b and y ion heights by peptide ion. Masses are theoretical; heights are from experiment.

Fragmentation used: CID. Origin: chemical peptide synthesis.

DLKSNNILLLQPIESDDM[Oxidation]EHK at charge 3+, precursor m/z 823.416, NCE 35
1216.515: 100% y10
785.415: 77% b7
785.875: 77% y13^2+
608.761: 45% y10^2+
1011.583: 40% b9
1056.518: 29% y18^2+
898.499: 29% b8
898.959: 29% y15^2+
1252.726: 28% b11
1013.002: 23% y17^2+
1006.378: 21% y8
506.295: 18% b9^2+
1124.667: 17% b10
877.336: 17% y7
672.331: 13% b6
672.790: 13% y11^2+
562.837: 9% b10^2+
1120.565: 9% y19^2+
729.332: 8% y12^2+
1119.462: 8% y9
675.277: 7% y5
675.393: 7% b12^2+
842.417: 7% y14^2+
449.753: 7% b8^2+
560.235: 7% y9^2+
560.250: 7% y4
790.304: 6% y6
1161.568: 6% b20^2+
796.456: 5% b14^2+
1344.574: 5% y11
626.867: 5% b11^2+
897.486: 4% b16^2+
1457.658: 4% y12
731.935: 4% b13^2+
558.288: 4% b5
393.211: 3% b7^2+
357.213: 3% b3
503.693: 3% y8^2+
955.980: 2% y16^2+
439.171: 2% y7^2+
444.245: 2% b4
284.172: 2% y2
395.655: 1% y6^2+
413.214: 1% y3
1570.742: 1% y13
1462.863: 1% b13
954.999: 1% b17^2+
338.142: 1% y5^2+
1028.517: 1% b18^2+
280.628: 1% y4^2+
1591.905: 1% b14
1177.107: 1% y20^2+
336.669: 1% b6^2+
1793.964: 1% b16
1683.826: 1% y14
1678.937: 1% b15

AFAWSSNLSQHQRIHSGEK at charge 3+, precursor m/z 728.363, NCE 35
854.430: 100% y15^2+
982.988: 93% y17^2+
947.469: 81% y16^2+
810.914: 33% y14^2+
710.376: 22% y12^2+
767.398: 8% y13^2+
290.150: 7% b3
653.834: 7% y11^2+
546.289: 5% y9^2+
219.113: 5% b2
650.293: 4% b6
1018.988: 4% b18^2+
476.229: 3% b4
882.440: 3% b15^2+
610.318: 3% y10^2+
477.759: 3% y8^2+
563.261: 3% b5
679.318: 2% b12^2+
420.209: 2% y4
670.352: 2% y6
877.420: 1% b8
1056.522: 1% y18^2+
964.452: 1% b9
615.289: 1% b11^2+
813.910: 1% b14^2+
557.268: 1% y5
757.368: 1% b13^2+
954.467: 1% b17^2+
954.512: 1% y8
413.730: 1% y7^2+
276.155: 1% y2
1229.570: 1% b11
333.177: 1% y3
1091.570: 1% y9
1357.628: 1% b12
764.336: 1% b7
826.453: 1% y7
1092.511: 1% b10
1219.629: 1% y10
279.138: 1% y5^2+

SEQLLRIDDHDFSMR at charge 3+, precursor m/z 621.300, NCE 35
823.409: 100% y13^2+
454.190: 80% y7^2+
759.380: 75% y12^2+
540.260: 65% y4
655.287: 64% y5
955.521: 56% b8
702.838: 51% y11^2+
396.677: 40% y6^2+
661.820: 40% b11^2+
844.391: 28% b14^2+
1070.548: 24% b9
604.307: 23% b10^2+
646.296: 23% y10^2+
792.346: 22% y6
535.777: 19% b9^2+
568.245: 10% y9^2+
727.410: 10% b6
217.082: 9% b2
345.140: 9% b3
907.373: 9% y7
393.191: 9% y3
735.355: 7% b12^2+
458.225: 6% b4
571.309: 6% b5
511.703: 6% y8^2+
778.871: 5% b13^2+
1022.400: 5% y8
840.494: 4% b7
887.931: 3% y14^2+
364.208: 3% b6^2+
1135.484: 3% y9
478.264: 3% b8^2+
270.634: 2% y4^2+
306.159: 1% y2
328.147: 1% y5^2+
197.099: 1% y3^2+
175.119: 1% y1
1207.607: 1% b10
1322.634: 1% b11
1291.585: 1% y10

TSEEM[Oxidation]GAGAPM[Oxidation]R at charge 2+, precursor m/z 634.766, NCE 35
419.207: 100% y3
547.266: 54% y5
850.325: 41% b9
675.324: 28% y7
722.266: 18% b7
490.244: 17% y4
822.360: 17% y8
594.208: 14% b5
540.726: 14% y10^2+
951.402: 13% y9
618.303: 9% y6
779.288: 6% b8
447.172: 6% b4
584.242: 6% y11^2+
1094.413: 4% b11
1080.445: 4% y10
476.205: 3% y9^2+
651.229: 2% b6
322.154: 2% y2
318.130: 2% b3
411.683: 1% y8^2+
189.087: 1% b2
947.378: 1% b10
1167.477: 1% y11
338.166: 1% y7^2+

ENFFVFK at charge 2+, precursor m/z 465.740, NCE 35
294.181: 100% y2
393.250: 69% y3
540.318: 44% y4
687.386: 16% y5
147.113: 5% y1
344.197: 3% y5^2+
244.093: 2% b2
637.298: 1% b5
784.366: 1% b6
391.161: 1% b3
401.218: 1% y6^2+
538.230: 1% b4
801.429: 1% y6